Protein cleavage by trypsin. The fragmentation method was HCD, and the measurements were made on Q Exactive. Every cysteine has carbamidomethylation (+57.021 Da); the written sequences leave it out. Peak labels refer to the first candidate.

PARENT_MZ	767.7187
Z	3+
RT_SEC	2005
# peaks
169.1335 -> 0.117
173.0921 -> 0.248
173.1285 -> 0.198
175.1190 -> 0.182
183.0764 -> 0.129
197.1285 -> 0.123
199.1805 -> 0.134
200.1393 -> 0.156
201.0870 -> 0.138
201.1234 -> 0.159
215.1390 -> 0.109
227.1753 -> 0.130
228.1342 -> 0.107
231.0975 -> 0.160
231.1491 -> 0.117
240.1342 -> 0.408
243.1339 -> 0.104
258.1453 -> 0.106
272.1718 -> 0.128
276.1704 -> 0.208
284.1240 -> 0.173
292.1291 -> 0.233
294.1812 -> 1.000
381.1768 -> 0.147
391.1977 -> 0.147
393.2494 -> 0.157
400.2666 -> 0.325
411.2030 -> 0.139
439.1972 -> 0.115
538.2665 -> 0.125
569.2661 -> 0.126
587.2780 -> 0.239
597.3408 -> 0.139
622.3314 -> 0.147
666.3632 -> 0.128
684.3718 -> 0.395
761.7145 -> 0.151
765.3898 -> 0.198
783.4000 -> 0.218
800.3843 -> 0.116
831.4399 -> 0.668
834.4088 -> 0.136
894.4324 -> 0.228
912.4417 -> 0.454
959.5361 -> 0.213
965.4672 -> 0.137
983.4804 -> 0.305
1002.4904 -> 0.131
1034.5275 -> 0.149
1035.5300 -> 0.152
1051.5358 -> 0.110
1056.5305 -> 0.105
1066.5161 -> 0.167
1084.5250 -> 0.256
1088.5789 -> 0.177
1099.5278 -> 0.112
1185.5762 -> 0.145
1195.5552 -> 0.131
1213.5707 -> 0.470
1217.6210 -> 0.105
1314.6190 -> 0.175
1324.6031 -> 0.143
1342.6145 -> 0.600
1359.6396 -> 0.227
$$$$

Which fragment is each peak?
y2 +FK = 294.1812; y3 +V = 393.2494; y3^2 = 197.1285; y5 +GF = 597.3408; y6 +S = 684.3718; y7 +F = 831.4399; y8 +K = 959.5361; y9 +E = 1088.5789; y10 +E = 1217.6210; b2 +EA = 201.0870; b5 +TER = 587.2780; b7 +PV = 783.4000; b8 +E = 912.4417; b9 +A = 983.4804; b10 +T = 1084.5250; b11 +E = 1213.5707; b12 +E = 1342.6145; y2-H2O = 276.1704; y6-H2O = 666.3632; b2-H2O = 183.0764; b3-H2O = 284.1240; b5-H2O = 569.2661; b7-H2O = 765.3898; b8-H2O = 894.4324; b9-H2O = 965.4672; b10-H2O = 1066.5161; b11-H2O = 1195.5552; b12-H2O = 1324.6031; b14-H2O^2 = 800.3843; a2 = 173.0921; a10 = 1056.5305; a11 = 1185.5762; a12 = 1314.6190; parent-H2O^3 = 761.7145; int TE = 231.0975; int EK-H2O = 240.1342; int EK = 258.1453; int FSG = 292.1291; int SGFV = 391.1977; int FSGF = 439.1972

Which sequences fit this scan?
#1 EATERPVEATEEKFSGFVFK | 99%

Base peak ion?
The signal at m/z 294.1812 corresponds to y2, namely the last 2 residues (FK), charge 1+.

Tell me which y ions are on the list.
y2, y3, y5, y6, y7, y8, y9 and y10.

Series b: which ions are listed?
b2, b5, b7, b8, b9, b10, b11 and b12.